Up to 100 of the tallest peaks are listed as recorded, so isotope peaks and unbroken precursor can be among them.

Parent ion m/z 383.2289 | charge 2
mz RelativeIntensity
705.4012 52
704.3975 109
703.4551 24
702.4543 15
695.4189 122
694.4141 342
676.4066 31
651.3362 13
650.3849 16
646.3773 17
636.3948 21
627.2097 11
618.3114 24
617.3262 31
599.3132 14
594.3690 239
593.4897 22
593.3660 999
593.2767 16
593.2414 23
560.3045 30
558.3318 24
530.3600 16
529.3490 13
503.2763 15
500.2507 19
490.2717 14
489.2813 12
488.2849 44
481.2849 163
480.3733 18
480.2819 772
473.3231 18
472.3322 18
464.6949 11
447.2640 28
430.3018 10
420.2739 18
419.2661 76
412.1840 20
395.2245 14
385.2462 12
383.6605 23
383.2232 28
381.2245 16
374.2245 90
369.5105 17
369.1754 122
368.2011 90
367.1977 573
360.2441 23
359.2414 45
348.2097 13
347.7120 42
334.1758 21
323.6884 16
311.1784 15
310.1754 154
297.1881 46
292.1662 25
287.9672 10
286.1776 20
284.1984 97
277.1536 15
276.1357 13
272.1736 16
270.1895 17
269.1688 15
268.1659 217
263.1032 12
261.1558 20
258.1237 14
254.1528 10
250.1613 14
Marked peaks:
ion	m/z
y2+	310.1754
y3+	367.1977
y4+	480.2819
y5+	593.3660
y5++	297.1881
y6+	694.4141
y6++	347.7120
b3+	286.1776
y2-H2O+	292.1662
y6-H2O+	676.4066
b3-H2O+	268.1659
precursor-H2O++	374.2245
LLG internal	284.1984
LGY internal	334.1758
TLLG internal	385.2462
LLGY internal	447.2640
b3-H2O+ M+1	269.1688
y2+ M+1	311.1784
y3+ M+1	368.2011
y4+ M+1	481.2849
y5+ M+1	594.3690
y6+ M+1	695.4189
Call: ATLLGYK (98%)
Monoisotopic mass: 764.4432 Da | Mass error: +0.0 ppm | Share of listed intensity explained: 77% | Cleavages seen: 5 of 6 | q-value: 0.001 | Source protein: Peptidyl-dipeptidase Dcp (dcp, Q1DA16) | Protein positions: 317-323 | Protein's organism: Myxococcus xanthus | Neutral mass: 764.443 Da

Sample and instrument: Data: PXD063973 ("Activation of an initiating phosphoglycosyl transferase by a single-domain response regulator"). Species of origin: Myxococcus xanthus DK 1622. Sample details: strain: DK1622 background; material: cells. The protease used was trypsin. Instrument: Orbitrap Exploris 480; fragmentation: HCD.